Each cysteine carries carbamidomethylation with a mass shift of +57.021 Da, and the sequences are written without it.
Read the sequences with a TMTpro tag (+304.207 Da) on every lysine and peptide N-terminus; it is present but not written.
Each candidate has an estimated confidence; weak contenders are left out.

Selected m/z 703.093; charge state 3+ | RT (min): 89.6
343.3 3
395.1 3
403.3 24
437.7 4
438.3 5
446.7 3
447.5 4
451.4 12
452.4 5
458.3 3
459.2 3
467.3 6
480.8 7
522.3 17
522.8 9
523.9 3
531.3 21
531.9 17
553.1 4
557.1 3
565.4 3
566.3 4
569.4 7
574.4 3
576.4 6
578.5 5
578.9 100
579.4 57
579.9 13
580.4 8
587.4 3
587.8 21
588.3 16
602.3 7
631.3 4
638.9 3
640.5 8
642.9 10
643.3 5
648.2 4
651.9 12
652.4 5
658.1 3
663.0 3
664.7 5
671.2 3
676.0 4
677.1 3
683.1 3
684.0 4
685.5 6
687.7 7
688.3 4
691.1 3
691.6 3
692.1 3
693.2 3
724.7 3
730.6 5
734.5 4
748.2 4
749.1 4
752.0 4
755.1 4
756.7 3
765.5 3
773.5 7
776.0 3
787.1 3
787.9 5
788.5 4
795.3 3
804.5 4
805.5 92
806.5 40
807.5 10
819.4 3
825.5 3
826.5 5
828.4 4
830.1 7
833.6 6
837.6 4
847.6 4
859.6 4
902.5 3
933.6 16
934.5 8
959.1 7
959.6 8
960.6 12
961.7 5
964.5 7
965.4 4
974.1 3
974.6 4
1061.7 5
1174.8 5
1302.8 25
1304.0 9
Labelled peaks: {"451.4": "y1+", "579.4": "y2+", "805.5": "y4+", "403.3": "y4++", "933.6": "y5+", "574.4": "y7++", "734.5": "b5+", "847.6": "b6+", "960.6": "b7+", "1061.7": "b8+", "531.3": "b8++", "1174.8": "b9+", "587.8": "b9++", "1302.8": "b10+", "651.9": "b10++", "522.3": "b8-H2O++", "578.9": "b9-H2O++", "642.9": "b10-H2O++", "806.5": "y4+ iso1", "934.5": "y5+ iso1", "961.7": "b7+ iso1", "1304.0": "b10+ iso1"}
Best candidate: TGTGLLLTLQPEQK, secure, 99%
Calculated mass: 2106.2546 Da
Bonds covered: 8 of 13
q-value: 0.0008

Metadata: Species of origin: Macaca mulatta. Sample conditions: run type: fraction series; material: seminal fluid; mixed conditions: pre-THC, moderate THC, heavy THC and post-discontinuation samples plus pooled reference. Proteins were proteolysed with trypsin. Instrument: Orbitrap Fusion. Fragments were measured at unit resolution, so match them within 0.5 m/z.